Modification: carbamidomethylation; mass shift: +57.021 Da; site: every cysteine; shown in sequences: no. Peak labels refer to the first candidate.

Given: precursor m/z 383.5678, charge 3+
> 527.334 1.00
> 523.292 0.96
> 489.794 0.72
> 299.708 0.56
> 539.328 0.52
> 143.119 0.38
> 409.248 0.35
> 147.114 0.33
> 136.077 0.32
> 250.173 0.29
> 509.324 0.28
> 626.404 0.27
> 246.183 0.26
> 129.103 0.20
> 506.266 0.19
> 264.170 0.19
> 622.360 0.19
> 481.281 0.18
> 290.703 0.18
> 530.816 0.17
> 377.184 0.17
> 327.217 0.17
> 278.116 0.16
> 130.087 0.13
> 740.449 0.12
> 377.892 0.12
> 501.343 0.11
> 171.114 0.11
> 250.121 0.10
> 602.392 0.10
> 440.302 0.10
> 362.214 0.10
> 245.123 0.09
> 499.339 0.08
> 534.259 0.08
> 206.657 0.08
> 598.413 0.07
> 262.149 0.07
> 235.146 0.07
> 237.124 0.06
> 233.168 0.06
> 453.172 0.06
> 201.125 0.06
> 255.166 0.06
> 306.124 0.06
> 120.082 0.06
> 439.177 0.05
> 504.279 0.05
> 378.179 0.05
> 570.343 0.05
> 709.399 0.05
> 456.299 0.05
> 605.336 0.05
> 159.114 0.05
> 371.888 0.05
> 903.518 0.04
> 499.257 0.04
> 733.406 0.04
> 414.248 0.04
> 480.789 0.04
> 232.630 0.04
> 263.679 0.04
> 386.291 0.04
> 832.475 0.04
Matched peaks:
ion	m/z
y1 +K	147.114
y2 +V	246.183
y3 +Y	409.248
y4 +N	523.292
y4^2+	262.149
y5 +V	622.360
y6 +S	709.399
y8^2+ +RL	489.794
b1 +[+42.0106]-K	171.114
b2 +R	327.217
b3 +L	440.302
b4 +S	527.334
b4^2+	264.170
b5 +V	626.404
b6 +N	740.449
b7 +Y	903.518
y1-H2O	129.103
y1-NH3	130.087
y4-NH3	506.266
y5-NH3	605.336
y8-H2O^2+	480.789
y8-NH3^2+	481.281
b4-H2O	509.324
b4-H2O^2+	255.166
b6-NH3^2+	362.214
a1	143.119
a4	499.339
a5	598.413
precursor-NH3^3+	377.892
int LS	201.125
int NY-CO	250.121
int NY	278.116
int VNY	377.184
int RLSV	456.299
immonium Y	136.077
Assignment: [+42.0106]-KRLSVNYVK
Probability: 0.99
Modifications: acetylation on the N-terminus | Molecular formula: C52H89N15O14 | Precursor mass error: +8.9 ppm | Matched intensity: 71% | Protein match: Sulfotransferase 1C4 (SULT1C4, O75897) | Protein positions: 15-23

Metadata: In terms of species, the sample is from Homo sapiens. Spectra were acquired by HCD fragmentation.